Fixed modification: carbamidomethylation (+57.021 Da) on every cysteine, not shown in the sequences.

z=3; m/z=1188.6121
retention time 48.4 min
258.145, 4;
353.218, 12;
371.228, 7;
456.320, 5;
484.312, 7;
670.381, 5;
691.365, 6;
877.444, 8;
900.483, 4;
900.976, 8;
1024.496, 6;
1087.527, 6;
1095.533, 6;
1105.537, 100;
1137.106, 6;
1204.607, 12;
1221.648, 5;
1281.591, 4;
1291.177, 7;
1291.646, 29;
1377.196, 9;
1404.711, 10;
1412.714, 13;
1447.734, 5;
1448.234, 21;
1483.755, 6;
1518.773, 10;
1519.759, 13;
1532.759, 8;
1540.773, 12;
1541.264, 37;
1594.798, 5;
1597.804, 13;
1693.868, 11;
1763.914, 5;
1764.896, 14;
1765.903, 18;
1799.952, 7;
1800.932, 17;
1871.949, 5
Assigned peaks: y(7)+ (691.365); y(8)+ (877.444); y(10)+ (1105.537); y(11)+ (1204.607); y(12)+ (1291.646); y(13)+ (1404.711); y(14)+ (1519.759); y(17)+ (1800.932); y(17)++ (900.976); y(18)+ (1871.949); y(25)++ (1291.177); y(27)++ (1377.196); y(28)++ (1412.714); y(29)++ (1448.234); y(30)++ (1483.755); y(31)++ (1540.773); b(3)+ (258.145); b(4)+ (371.228); b(5)+ (484.312); b(19)+ (1763.914); b(24)++ (1137.106); y(10)-H2O+ (1087.527); b(4)-H2O+ (353.218); b(26)-NH3++ (1221.648); a(5)+ (456.320); y(31)++ isotope (1541.264)
Proposed peptides:
  AVSLLNAAAGN[+0.9840]GIAHTMVAPALN[+0.9840]LSVPMWGLSGTEK (prob. 0.30)
Precursor neutral mass: 3562.814 Da

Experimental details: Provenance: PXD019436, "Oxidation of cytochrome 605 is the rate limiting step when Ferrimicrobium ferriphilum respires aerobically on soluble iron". The origin of the sample is Ferrimicrobium acidiphilum DSM 19497. Recorded for this sample: strain: DSM 19497; material: cells. The peptides come from proteins digested with trypsin. Precursors were fragmented using HCD; instrument: Orbitrap Fusion.